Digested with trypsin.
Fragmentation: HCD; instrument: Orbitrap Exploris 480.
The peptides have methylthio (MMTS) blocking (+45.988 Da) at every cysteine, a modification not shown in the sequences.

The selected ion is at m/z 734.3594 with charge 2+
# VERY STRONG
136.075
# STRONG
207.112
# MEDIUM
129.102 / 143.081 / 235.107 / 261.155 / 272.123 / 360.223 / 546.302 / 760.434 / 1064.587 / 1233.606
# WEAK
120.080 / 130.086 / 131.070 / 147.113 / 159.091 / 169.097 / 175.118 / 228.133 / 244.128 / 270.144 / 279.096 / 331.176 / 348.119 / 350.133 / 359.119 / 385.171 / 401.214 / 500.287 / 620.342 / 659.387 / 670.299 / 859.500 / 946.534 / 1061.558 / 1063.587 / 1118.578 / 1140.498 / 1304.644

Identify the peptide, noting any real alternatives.
YADGDSVTLWVNK (99%)

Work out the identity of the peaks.
129.10 [y_1-H2O]; 130.09 [y_1-NH3]; 136.08 [Imm-Y]; 147.11 [y_1]; 159.09 [Imm-W]; 207.11 [a_2]; 235.11 [b_2]; 244.13 [y_2-NH3]; 261.16 [y_2]; 350.13 [b_3]; 359.12 [internal ADGD]; 360.22 [y_3]; 401.21 [internal TLW]; 500.29 [internal VTLW]; 546.30 [y_4]; 659.39 [y_5]; 760.43 [y_6]; 859.50 [y_7]; 946.53 [y_8]; 1061.56 [y_9]; 1118.58 [y_10]; 1233.61 [y_11]; 1304.64 [y_12]